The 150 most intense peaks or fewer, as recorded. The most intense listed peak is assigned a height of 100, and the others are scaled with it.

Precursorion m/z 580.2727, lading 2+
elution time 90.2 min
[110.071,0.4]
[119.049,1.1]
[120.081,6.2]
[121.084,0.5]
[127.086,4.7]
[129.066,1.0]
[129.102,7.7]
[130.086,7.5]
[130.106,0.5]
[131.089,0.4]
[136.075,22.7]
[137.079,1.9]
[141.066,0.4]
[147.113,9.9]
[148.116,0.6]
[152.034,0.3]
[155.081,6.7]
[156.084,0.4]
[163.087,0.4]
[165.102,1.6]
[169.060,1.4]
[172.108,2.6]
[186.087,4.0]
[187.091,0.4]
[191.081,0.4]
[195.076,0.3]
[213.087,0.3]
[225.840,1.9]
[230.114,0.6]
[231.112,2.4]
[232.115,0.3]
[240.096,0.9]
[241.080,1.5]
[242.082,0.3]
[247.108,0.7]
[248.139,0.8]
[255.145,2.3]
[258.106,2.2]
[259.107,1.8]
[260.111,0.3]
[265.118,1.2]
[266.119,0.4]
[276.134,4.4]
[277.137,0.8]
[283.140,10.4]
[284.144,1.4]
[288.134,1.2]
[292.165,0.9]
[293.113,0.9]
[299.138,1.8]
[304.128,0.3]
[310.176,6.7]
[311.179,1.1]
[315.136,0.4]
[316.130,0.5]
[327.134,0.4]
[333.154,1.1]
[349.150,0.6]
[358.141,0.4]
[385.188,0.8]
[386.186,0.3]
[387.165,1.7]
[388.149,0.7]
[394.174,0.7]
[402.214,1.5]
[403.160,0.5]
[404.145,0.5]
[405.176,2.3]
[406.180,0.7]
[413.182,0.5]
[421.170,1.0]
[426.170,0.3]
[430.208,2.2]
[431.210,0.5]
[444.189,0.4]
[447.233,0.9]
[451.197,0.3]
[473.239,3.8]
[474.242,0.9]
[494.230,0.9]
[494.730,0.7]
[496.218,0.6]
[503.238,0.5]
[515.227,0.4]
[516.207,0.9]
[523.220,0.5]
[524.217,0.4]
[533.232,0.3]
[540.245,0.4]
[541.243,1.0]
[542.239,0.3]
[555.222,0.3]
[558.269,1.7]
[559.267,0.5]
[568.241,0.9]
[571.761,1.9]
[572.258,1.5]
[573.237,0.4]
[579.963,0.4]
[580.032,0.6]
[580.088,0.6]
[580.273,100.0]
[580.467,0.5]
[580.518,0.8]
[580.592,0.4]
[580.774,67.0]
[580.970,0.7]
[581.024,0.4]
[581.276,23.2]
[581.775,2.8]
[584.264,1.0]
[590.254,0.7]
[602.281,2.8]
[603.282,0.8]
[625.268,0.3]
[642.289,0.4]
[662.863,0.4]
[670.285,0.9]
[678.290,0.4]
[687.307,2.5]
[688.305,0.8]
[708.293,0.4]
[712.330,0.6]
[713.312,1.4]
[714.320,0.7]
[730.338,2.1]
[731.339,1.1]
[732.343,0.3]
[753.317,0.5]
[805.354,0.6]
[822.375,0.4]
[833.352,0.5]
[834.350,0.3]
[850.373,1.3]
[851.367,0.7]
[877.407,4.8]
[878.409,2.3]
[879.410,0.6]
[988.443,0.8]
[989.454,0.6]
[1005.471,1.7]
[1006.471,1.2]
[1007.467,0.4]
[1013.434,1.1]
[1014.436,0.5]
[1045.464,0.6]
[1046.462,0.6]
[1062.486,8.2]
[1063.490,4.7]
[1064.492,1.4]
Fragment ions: 147.113 -> y1 +K; 310.176 -> y2 +Y; 473.239 -> y3 +Y; 602.281 -> y4 +E; 730.338 -> y5 +Q; 877.407 -> y6 +F; 1005.471 -> y7 +Q; 503.238 -> y7++; 1062.486 -> y8 +G; 155.081 -> b2 +PG; 283.140 -> b3 +Q; 430.208 -> b4 +F; 558.269 -> b5 +Q; 687.307 -> b6 +E; 850.373 -> b7 +Y; 1013.434 -> b8 +Y; 129.102 -> y1-H2O; 130.086 -> y1-NH3; 292.165 -> y2-H2O; 712.330 -> y5-H2O; 713.312 -> y5-NH3; 988.443 -> y7-NH3; 494.230 -> y7-H2O++; 1045.464 -> y8-NH3; 413.182 -> b4-NH3; 541.243 -> b5-NH3; 670.285 -> b6-NH3; 833.352 -> b7-NH3; 127.086 -> a2; 255.145 -> a3; 402.214 -> a4; 822.375 -> a7; 571.761 -> precursor-NH3++; 580.273 -> precursor++; 186.087 -> internal-GQ; 230.114 -> internal-QE-CO; 240.096 -> internal-QE-H2O; 248.139 -> internal-QF-CO; 258.106 -> internal-QE; 265.118 -> internal-EY-CO; 276.134 -> internal-QF; 293.113 -> internal-EY; 299.138 -> internal-YY-CO; 327.134 -> internal-YY; 333.154 -> internal-GQF; 387.165 -> internal-FQE-H2O; 403.160 -> internal-QEY-H2O; 405.176 -> internal-FQE; 421.170 -> internal-QEY; 533.232 -> internal-QFQE; 568.241 -> internal-FQEY; 120.081 -> imm. F; 136.075 -> imm. Y; 121.084 -> imm. F isotope; 130.106 -> y1-H2O isotope; 131.089 -> y1-NH3 isotope; 137.079 -> imm. Y isotope; 148.116 -> y1 isotope; 156.084 -> b2 isotope; 187.091 -> internal-GQ isotope; 266.119 -> internal-EY-CO isotope; 277.137 -> internal-QF isotope; 284.144 -> b3 isotope; 311.179 -> y2 isotope; 406.180 -> internal-FQE isotope; 431.210 -> b4 isotope; 474.242 -> y3 isotope; 494.730 -> y7-H2O++ isotope; 559.267 -> b5 isotope; 572.258 -> precursor-NH3++ isotope; 603.282 -> y4 isotope; 688.305 -> b6 isotope; 714.320 -> y5-NH3 isotope; 731.339 -> y5 isotope; 732.343 -> y5 2nd isotope; 834.350 -> b7-NH3 isotope; 878.409 -> y6 isotope; 879.410 -> y6 2nd isotope; 989.454 -> y7-NH3 isotope; 1006.471 -> y7 isotope; 1007.467 -> y7 2nd isotope; 1014.436 -> b8 isotope; 1046.462 -> y8-NH3 isotope; 1063.490 -> y8 isotope; 1064.492 -> y8 2nd isotope
Candidate: PGQFQEYYK - 99%
Calculated monoisotopic mass: 1158.5346 Da | Share of listed intensity explained: 68% | Cleavages seen: 8 of 8 | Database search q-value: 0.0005 | Neutral mass: 1158.531 Da | Cleavage: one end was not made by the enzyme | Order not fixed by the main ion series: none

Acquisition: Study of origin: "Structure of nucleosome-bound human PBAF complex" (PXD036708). The biological material was derived from Homo sapiens. The protease here was trypsin. Fragmentation: HCD; instrument: Q Exactive.